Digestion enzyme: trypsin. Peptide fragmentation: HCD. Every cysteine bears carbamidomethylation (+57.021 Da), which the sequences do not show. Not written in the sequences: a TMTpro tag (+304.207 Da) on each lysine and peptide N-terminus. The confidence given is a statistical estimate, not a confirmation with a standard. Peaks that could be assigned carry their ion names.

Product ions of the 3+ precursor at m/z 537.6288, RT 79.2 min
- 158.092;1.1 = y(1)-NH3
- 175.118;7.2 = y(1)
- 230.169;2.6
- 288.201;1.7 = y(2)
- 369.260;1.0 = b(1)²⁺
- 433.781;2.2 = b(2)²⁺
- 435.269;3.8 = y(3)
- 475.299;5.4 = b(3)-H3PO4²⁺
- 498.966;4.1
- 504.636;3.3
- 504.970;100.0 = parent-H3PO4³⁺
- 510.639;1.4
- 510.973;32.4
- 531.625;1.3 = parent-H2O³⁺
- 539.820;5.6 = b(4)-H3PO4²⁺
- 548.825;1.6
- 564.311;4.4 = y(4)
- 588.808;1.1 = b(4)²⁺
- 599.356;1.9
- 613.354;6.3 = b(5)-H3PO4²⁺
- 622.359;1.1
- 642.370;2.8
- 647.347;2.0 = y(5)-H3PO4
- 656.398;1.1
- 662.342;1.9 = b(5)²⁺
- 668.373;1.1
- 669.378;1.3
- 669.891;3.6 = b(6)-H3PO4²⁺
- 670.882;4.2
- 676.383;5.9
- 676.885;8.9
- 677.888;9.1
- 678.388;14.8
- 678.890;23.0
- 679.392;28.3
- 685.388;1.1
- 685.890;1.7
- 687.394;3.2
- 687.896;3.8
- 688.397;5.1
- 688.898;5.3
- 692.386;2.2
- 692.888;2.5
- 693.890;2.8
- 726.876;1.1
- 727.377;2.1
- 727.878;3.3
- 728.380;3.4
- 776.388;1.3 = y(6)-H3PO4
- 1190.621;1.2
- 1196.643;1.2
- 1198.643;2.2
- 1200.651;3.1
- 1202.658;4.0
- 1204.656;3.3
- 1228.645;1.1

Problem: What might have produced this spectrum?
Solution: KET[Phospho]EFLR
Assignment confidence: 0.99

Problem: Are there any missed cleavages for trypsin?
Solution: 1, C-terminal to K1.

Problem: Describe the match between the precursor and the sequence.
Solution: Theoretical m/z 537.6315; mass error -5.0 ppm.

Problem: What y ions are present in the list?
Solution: y1, y2, y3 and y4.

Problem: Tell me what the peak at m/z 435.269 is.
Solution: It is y(3) at m/z 435.269: the last 3 residues (FLR), charge 1+.